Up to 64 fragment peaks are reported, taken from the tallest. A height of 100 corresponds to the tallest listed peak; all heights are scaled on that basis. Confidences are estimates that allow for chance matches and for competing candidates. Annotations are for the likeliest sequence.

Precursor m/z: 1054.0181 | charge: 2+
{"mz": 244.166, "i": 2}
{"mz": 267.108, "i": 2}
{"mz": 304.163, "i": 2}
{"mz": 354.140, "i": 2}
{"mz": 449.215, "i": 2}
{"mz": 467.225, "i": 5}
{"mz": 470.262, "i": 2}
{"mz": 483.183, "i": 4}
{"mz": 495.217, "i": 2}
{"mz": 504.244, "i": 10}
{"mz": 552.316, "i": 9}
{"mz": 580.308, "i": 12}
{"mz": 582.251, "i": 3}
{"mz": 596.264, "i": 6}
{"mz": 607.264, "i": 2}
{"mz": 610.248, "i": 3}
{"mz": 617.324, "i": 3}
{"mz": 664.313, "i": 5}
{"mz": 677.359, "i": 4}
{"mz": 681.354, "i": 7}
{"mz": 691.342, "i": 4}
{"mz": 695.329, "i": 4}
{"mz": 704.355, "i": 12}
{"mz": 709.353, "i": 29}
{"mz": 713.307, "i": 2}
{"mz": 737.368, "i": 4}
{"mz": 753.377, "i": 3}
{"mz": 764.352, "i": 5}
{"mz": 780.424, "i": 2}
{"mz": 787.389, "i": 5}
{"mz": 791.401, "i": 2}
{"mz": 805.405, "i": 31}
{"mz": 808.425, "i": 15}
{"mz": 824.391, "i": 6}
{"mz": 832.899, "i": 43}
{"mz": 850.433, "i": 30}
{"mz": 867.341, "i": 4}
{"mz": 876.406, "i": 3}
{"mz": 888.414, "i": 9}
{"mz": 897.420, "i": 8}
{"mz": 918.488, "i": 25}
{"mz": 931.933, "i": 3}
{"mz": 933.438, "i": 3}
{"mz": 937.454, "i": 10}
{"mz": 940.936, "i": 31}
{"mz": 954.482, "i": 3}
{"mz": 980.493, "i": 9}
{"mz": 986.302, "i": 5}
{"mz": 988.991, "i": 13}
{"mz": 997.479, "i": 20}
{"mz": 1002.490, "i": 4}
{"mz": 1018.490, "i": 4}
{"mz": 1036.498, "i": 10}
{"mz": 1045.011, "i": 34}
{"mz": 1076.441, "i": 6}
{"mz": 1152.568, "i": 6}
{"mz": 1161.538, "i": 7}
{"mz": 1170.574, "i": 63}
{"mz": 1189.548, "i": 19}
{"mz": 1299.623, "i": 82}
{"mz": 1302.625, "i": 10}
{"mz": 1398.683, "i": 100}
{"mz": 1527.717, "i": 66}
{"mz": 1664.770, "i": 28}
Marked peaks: 304.16 -> y2 +RE | 504.24 -> y4 +AE | 617.32 -> y5 +I | 704.36 -> y6 +S | 805.41 -> y7 +T | 918.49 -> y8 +L | 1170.57 -> y10 +DH | 1299.62 -> y11 +E | 1398.68 -> y12 +V | 1527.72 -> y13 +E | 1664.77 -> y14 +H | 832.90 -> y14++ | 897.42 -> y15++ +E | 940.94 -> y16++ +S | 997.48 -> y17++ +L | 580.31 -> b5 | 709.35 -> b6 +E | 808.43 -> b7 +V | 937.45 -> b8 +E | 1189.55 -> b10 +DH | 1302.63 -> b11 +L | 980.49 -> b17++ | 787.39 -> y7-H2O | 1152.57 -> y10-H2O | 824.39 -> y14-NH3++ | 888.41 -> y15-H2O++ | 931.93 -> y16-H2O++ | 691.34 -> b6-H2O | 552.32 -> a5 | 681.35 -> a6 | 780.42 -> a7 | 1045.01 -> parent-H2O++ | 267.11 -> internal EH | 354.14 -> internal SEH | 467.23 -> internal LSEH | 483.18 -> internal SEHE | 495.22 -> internal EHEV
Peptide: ILSEHEVEDHLTSIAERE
Probability correct: 99%
Calculated mass: 2106.0229 Da | Precursor mass error: -0.6 ppm | Matched intensity: 84% | Backbone bonds with an ion: 15 of 17 | Precursor neutral mass: 2106.022 Da

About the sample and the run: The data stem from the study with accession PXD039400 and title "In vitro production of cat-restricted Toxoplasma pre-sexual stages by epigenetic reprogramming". Species in the dataset: Homo sapiens and Toxoplasma gondii RH. Conditions of this sample: strain: RH AP2XII-1 mAID / AP2XI-2 mAID; material: infected human foreskin fibroblast cells; genotype: AP2XII-1 and AP2XI-2 conditional double knockdown (auxin-inducible degron); treatment: indole-3-acetic acid (AP2 depletion); time: 48 h; medium: DMEM with 10% fetal bovine serum. Protein cleavage by trypsin. Spectra were acquired on Q Exactive HF.